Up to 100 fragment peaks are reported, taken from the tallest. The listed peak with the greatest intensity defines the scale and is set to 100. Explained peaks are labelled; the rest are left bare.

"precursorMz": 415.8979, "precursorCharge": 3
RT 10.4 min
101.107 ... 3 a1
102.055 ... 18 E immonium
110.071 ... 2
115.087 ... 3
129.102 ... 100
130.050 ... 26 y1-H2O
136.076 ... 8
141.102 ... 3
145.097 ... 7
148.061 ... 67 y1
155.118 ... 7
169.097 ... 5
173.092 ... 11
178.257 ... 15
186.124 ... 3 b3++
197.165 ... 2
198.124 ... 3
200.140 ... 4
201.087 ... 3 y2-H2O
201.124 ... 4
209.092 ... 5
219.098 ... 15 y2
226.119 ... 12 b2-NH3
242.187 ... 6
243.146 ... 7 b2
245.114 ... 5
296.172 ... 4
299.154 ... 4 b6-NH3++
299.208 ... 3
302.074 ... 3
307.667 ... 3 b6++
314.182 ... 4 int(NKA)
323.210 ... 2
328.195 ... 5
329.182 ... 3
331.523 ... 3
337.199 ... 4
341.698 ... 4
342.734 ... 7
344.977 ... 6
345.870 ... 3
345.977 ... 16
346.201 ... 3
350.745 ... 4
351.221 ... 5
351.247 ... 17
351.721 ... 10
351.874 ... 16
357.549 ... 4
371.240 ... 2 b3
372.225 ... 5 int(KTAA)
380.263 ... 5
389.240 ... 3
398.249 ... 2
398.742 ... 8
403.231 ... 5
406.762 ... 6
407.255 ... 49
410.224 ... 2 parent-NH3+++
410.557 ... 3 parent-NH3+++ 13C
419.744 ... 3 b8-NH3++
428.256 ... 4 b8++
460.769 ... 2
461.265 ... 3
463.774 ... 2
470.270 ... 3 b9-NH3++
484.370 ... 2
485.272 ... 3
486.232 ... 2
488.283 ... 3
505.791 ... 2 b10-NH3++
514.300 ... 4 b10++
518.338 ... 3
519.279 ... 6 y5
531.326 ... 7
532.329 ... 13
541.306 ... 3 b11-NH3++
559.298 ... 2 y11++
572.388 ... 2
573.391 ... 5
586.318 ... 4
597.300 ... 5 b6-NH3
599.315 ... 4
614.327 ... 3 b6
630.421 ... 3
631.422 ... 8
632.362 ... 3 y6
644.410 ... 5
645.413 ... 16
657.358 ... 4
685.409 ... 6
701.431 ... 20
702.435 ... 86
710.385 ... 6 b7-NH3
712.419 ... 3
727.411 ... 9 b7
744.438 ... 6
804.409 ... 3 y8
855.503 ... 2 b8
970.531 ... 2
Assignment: KNKAGDIKTAAE [confident]
Chemical formula: C52H92N16O19
Monoisotopic mass: 1244.6725 Da
Mass error: -0.5 ppm
Explained intensity: 28%
Bond coverage: 9 of 11
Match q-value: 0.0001
From protein: U3 small nucleolar ribonucleoprotein protein MPP10 (MPHOSPH10, O00566)
Location: 557-568
Precursor neutral mass: 1244.672 Da
Order taken from the database: G5-D6, T9-A10

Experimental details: Sample source (organism): Homo sapiens. The study examines how ACAD10 and ACAD11 metabolize 4-hydroxy fatty acids and how ACAD10 is internally cleaved during maturation. This dataset contains proteomic analysis of HA-tagged ACAD10 pulled down from HepG2 cells, used to map the internal cleavage site of ACAD10 by searching with trypsin or GluC (semi-specific) digestion settings. Experimental condition: material: cell lysate affinity pull-down; extract: anti-HA pull-down. The protease here was Glu-C. Instrument: Orbitrap Fusion Lumos; fragmentation: HCD.